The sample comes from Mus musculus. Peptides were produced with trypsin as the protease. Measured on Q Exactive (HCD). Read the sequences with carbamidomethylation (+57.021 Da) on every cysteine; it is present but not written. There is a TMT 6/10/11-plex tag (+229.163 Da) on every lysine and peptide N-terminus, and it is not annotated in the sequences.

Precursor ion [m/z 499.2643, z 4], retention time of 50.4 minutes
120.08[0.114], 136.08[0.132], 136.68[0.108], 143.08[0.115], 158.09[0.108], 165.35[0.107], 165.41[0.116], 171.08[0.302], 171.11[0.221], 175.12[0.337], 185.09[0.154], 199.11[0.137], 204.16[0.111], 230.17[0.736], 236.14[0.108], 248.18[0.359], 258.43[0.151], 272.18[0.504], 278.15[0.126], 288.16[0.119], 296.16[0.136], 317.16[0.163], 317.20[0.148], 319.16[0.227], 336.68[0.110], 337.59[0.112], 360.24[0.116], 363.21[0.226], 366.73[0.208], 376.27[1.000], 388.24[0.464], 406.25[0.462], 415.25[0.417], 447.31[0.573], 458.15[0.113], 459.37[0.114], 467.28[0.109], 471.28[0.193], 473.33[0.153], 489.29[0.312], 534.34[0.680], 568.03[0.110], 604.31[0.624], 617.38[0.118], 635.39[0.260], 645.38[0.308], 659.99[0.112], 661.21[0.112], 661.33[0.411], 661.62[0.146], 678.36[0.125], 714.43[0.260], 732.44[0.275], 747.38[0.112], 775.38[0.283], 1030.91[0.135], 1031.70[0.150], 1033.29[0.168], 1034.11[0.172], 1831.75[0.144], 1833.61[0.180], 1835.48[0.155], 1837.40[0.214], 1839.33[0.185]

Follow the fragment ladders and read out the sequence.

Precursor (4+) at m/z 499.2643: neutral mass 1993.028 Da.

y-ion series, C-terminus onward, starting at 19.018 (water plus a proton):
y1 376.27: +357.25 = K(+229.16)
y2 447.31: +71.04 = A
y3 534.34: +87.03 = S
y4 635.39: +101.05 = T
y5 732.44: +97.05 = P
Last y ion to MH+: 1261.60 = residues not identified by this step

b series from the N-terminal end, starting value H+ (1.007):
b1 317.20: +316.19 = S with the terminal +229.16
b2 388.24: +71.04 = A
b3 489.29: +101.05 = T
b4 604.31: +115.02 = D
b5 661.33: +57.02 = G
b6 775.38: +114.05 = N

Joining the ladders at b 775.38 and y 732.44: 487.22 = residues not identified by this step

Partial sequence: SATDGN<487.22>PTSAK.

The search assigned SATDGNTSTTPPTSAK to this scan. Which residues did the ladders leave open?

TSTTP accounts for the 487.22 gap (calc. 487.228).
Calculated mass 1993.037 Da; observed 1993.028 Da.

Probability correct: 99%
Interpreted peaks:
internal TP-CO	171.11
internal TP	199.11
tag ion	230.17
internal TPP-H2O	278.15
internal TPP	296.16
b1	317.20
a2	360.24
y5 2+	366.73
y1	376.27
b2	388.24
y6-H2O 2+	406.25
y6 2+	415.25
y2	447.31
b3-H2O	471.28
b3	489.29
y3	534.34
b4	604.31
y4-H2O	617.38
y4	635.39
b5	661.33
y5-H2O	714.43
y5	732.44
a6	747.38
b6	775.38